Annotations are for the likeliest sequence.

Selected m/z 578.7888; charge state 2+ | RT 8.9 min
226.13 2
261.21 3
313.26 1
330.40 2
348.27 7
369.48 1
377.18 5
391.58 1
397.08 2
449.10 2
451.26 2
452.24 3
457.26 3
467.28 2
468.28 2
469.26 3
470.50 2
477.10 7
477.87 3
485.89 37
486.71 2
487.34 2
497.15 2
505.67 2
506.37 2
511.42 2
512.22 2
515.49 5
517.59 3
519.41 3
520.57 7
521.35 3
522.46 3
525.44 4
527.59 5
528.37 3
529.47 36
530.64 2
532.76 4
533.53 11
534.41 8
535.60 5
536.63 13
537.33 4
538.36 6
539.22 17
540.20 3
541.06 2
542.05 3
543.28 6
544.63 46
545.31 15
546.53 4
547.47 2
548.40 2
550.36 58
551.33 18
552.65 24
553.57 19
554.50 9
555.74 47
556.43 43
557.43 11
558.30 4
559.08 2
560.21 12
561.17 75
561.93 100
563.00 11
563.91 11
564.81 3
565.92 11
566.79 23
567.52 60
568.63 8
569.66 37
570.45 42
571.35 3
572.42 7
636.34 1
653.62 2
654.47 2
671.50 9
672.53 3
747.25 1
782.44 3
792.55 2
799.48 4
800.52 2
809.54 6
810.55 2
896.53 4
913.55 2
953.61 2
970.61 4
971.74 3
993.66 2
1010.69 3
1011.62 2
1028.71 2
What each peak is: y2 261.21, y3 348.27, y4-H2O 467.28, b5-NH3 469.26, y9++ 485.89, y10++ 529.47, precursor-H2O++ 569.66, y5 572.42, y6 671.50, y7-NH3 782.44, y7 799.48, y7 isotope 800.52, b8 809.54, b8 isotope 810.55, y9 970.61, y9 isotope 971.74
Peptide: VSGNQVSHSNK (prob. 0.99)
Chemical formula: C46H77N17O18
Calculated mass: 1155.5632 Da
Explained intensity: 16%
Backbone bonds with an ion: 7 of 10
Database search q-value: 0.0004
Protein match: Large ribosomal subunit protein bL28 (rpmB, Q182Q0)
Protein's organism: Clostridioides difficile
Neutral mass: 1155.563 Da

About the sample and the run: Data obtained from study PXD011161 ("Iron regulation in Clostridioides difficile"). Source organism: Clostridioides difficile 050-P50-2011. Sample conditions: material: cells (cytoplasmic proteome); genotype: wild type; treatment: high iron; dose: 15 µM iron; time: exponential growth phase; medium: Clostridium difficile minimal medium (CDMM). Proteins were proteolysed with trypsin. Instrument and fragmentation method: LTQ Orbitrap Elite, CID. Expect fragment mass errors of up to 0.5 m/z.